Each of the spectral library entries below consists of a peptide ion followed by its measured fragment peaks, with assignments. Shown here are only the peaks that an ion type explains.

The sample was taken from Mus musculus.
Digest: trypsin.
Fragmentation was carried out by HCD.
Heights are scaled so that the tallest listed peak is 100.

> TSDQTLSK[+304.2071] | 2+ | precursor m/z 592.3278
161.0921 9 = a2;
171.0764 5 = b2-18;
189.0869 15 = b2;
203.0666 5 = internal SD;
244.0929 13 = internal DQ;
286.1034 10 = b3-18;
304.1142 6 = b3;
305.2134 9 = tag ion;
327.1299 8 = internal DQT-18;
331.1250 4 = internal SDQ;
345.1402 5 = internal DQT;
414.1617 4 = b4-18;
432.1729 5 = b4;
451.3218 36 = y1;
515.2094 6 = b5-18;
533.2208 4 = b5;
538.3539 100 = y2;
651.4389 46 = y3;
752.4860 37 = y4;
863.5195 4 = y5-17
Estimated probability: 99%

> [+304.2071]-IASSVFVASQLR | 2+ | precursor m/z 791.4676
120.0808 23 = Imm-F;
175.1188 42 = y1;
271.1762 10 = y2-17;
305.2137 27 = tag ion;
390.3037 27 = a1;
418.2987 57 = b1;
486.2670 5 = y4-17;
489.3359 18 = b2;
503.2929 8 = y4;
548.3730 5 = a3;
574.3297 8 = y5;
576.3691 11 = b3;
645.3910 6 = b4-18;
663.4022 13 = b4;
673.3974 7 = y6;
744.4557 7 = b5-18;
762.4679 28 = b5;
782.4606 16 = parent-18^2+;
820.4675 20 = y7;
909.5363 37 = b6;
919.5343 12 = y8;
1006.5676 15 = y9;
1008.6068 18 = b7;
1079.6406 12 = b8;
1093.5995 33 = y10;
1146.6262 6 = y11-18;
1164.6370 100 = y11
Estimated probability: 99%

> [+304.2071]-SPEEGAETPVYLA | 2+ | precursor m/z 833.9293
136.0756 53 = Imm-Y;
169.1334 64 = internal PV-28;
197.1284 73 = internal PV;
199.1076 6 = internal TP;
201.0870 8 = internal AE;
203.1390 14 = y2;
213.0869 13 = internal ET-18;
227.1025 4 = internal PE;
231.0977 6 = internal ET;
249.1597 42 = internal YL-28;
258.1085 9 = internal EGA;
277.1546 30 = internal YL;
298.1758 13 = internal TPV;
360.1916 49 = internal PVY;
366.2021 9 = y3;
392.2493 36 = b1;
461.2392 5 = internal TPVY;
473.2753 8 = internal PVYL;
562.3229 11 = y5;
613.2463 4 = internal PEEGAE;
618.3450 31 = b3;
747.3871 44 = b4;
786.3972 7 = b5-18;
804.4084 48 = b5;
847.4503 11 = a6;
857.4368 9 = b6-18;
875.4453 63 = b6;
976.4931 9 = a7;
986.4789 6 = b7-18;
1004.4882 85 = b7;
1077.5420 14 = a8;
1087.5256 56 = b8-18;
1105.5360 100 = b8;
1273.6593 5 = a10;
1301.6573 21 = b10
Estimated probability: 99%